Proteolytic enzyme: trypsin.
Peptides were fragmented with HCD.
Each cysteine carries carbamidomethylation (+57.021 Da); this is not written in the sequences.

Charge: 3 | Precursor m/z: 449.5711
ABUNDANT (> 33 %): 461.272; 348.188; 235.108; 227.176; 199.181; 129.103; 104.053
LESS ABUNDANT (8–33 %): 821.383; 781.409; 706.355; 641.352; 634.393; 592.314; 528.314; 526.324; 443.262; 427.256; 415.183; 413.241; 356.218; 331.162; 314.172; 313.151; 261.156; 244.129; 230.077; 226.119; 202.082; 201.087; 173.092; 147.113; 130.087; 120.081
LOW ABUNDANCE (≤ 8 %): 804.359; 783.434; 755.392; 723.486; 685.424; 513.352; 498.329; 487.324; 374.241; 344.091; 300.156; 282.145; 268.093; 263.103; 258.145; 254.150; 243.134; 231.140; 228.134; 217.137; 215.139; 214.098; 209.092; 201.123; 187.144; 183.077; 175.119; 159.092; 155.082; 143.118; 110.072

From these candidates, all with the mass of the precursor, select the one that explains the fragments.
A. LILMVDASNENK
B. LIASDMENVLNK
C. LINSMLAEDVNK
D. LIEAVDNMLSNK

LIEAVDNMLSNK, candidate D. Match counts for b and y ions: 3 for A, 4 for B, 3 for C and 14 for D.

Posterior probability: 0.99
Explained peaks: 147.113 is y1; 261.156 is y2; 348.188 is y3; 461.272 is y4; 231.140 is y4²⁺; 592.314 is y5; 706.355 is y6; 821.383 is y7; 227.176 is b2; 356.218 is b3; 427.256 is b4; 526.324 is b5; 641.352 is b6; 755.392 is b7; 129.103 is y1-H2O; 130.087 is y1-NH3; 244.129 is y2-NH3; 331.162 is y3-NH3; 443.262 is y4-H2O; 804.359 is y7-NH3; 199.181 is a2; 498.329 is a5; 173.092 is int(EA-CO); 183.077 is int(EA-H2O); 201.087 is int(EA); 201.123 is int(LS); 202.082 is int(SN); 215.139 is int(IE-CO); 230.077 is int(DN); 243.134 is int(IE); 282.145 is int(EAV-H2O); 300.156 is int(EAV); 314.172 is int(IEA); 413.241 is int(IEAV); 415.183 is int(EAVD); 104.053 is imm. M